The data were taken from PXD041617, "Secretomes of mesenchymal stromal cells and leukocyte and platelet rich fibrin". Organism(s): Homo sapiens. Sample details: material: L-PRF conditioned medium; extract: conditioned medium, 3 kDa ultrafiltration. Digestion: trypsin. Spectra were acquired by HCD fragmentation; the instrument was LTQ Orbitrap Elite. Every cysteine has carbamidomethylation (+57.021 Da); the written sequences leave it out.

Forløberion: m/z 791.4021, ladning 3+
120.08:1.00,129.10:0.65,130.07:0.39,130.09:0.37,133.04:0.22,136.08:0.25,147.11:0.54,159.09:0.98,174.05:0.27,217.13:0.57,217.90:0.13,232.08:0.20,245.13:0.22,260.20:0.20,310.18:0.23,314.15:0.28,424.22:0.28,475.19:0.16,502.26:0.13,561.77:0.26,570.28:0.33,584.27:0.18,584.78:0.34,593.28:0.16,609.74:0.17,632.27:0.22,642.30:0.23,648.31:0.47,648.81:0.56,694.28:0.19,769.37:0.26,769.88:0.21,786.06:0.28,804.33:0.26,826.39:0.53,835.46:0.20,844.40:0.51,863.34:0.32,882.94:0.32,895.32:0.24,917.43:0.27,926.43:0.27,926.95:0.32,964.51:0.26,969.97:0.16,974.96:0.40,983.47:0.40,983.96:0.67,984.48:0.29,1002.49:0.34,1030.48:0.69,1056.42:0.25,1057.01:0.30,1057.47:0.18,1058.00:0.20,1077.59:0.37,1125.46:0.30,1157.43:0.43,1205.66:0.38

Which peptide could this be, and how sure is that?
INRSMQNWHQLENLSNFIK
Chance of being right: 0.99
Could also be: nothing close

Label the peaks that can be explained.
120.08 -> F immonium, 159.09 -> W immonium, 1030.48 -> b8, 983.96 -> b16^2 iso1, 129.10 -> y1-H2O, 648.81 -> b10^2 iso1, 147.11 -> y1, 826.39 -> b13^2, 844.40 -> b7, 648.31 -> b10^2, 983.47 -> b16^2, 974.96 -> b16-NH3^2, 1205.66 -> y10, 130.09 -> y1-NH3, 1077.59 -> y9, 1002.49 -> a8, 882.94 -> b14^2, 1057.01 -> b17^2, 926.43 -> b15^2, 917.43 -> b15-H2O^2, 964.51 -> y8, 769.37 -> b12^2, 835.46 -> y7, 260.20 -> y2, 584.27 -> b9^2

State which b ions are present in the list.
b7, b8, b9, b10, b12, b13, b14, b15, b16 and b17.